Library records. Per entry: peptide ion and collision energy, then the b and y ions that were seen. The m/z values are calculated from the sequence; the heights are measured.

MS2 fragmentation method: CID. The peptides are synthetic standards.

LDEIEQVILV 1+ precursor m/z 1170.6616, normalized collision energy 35
m=471.245;h=1 <b(4)>
m=571.381;h=2 <y(5)>
m=700.424;h=1 <y(6)>
m=728.346;h=5 <b(6)>
m=827.415;h=43 <b(7)>
m=940.499;h=91 <b(8)>
m=942.551;h=3 <y(8)>
m=1053.583;h=100 <b(9)>

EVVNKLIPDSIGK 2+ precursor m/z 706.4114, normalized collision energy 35
m=204.134;h=1 <y(2)>
m=229.118;h=4 <b(2)>
m=317.218;h=2 <y(3)>
m=328.187;h=2 <b(3)>
m=342.208;h=6 <b(6) 2+>
m=365.211;h=1 <y(7) 2+>
m=398.750;h=2 <b(7) 2+>
m=404.250;h=6 <y(4)>
m=442.230;h=1 <b(4)>
m=447.276;h=1 <b(8) 2+>
m=485.800;h=3 <y(9) 2+>
m=504.790;h=19 <b(9) 2+>
m=519.277;h=4 <y(5)>
m=542.822;h=21 <y(10) 2+>
m=548.306;h=5 <b(10) 2+>
m=570.325;h=6 <b(5)>
m=592.356;h=48 <y(11) 2+>
m=604.848;h=4 <b(11) 2+>
m=616.330;h=100 <y(6)>
m=633.359;h=6 <b(12) 2+>
m=641.890;h=6 <y(12) 2+>
m=683.409;h=27 <b(6)>
m=729.414;h=32 <y(7)>
m=796.493;h=28 <b(7)>
m=842.498;h=30 <y(8)>
m=893.545;h=10 <b(8)>
m=1008.572;h=2 <b(9)>
m=1084.636;h=14 <y(10)>
m=1095.604;h=2 <b(10)>
m=1183.704;h=1 <y(11)>
m=1208.688;h=3 <b(11)>
m=1265.710;h=5 <b(12)>
m=1282.773;h=2 <y(12)>

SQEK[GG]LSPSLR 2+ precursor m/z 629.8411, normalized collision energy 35
m=216.098;h=7 <b(2)>
m=288.203;h=2 <y(2)>
m=345.140;h=8 <b(3)>
m=375.235;h=5 <y(3)>
m=457.775;h=5 <y(7) 2+>
m=472.288;h=96 <y(4)>
m=486.243;h=1 <b(8) 2+>
m=522.296;h=21 <y(8) 2+>
m=542.785;h=1 <b(9) 2+>
m=559.320;h=100 <y(5)>
m=586.325;h=3 <y(9) 2+>
m=587.278;h=24 <b(4)>
m=672.404;h=66 <y(6)>
m=700.362;h=42 <b(5)>
m=787.394;h=42 <b(6)>
m=884.447;h=2 <b(7)>
m=914.542;h=21 <y(7)>
m=971.479;h=1 <b(8)>
m=1043.584;h=22 <y(8)>
m=1084.563;h=9 <b(9)>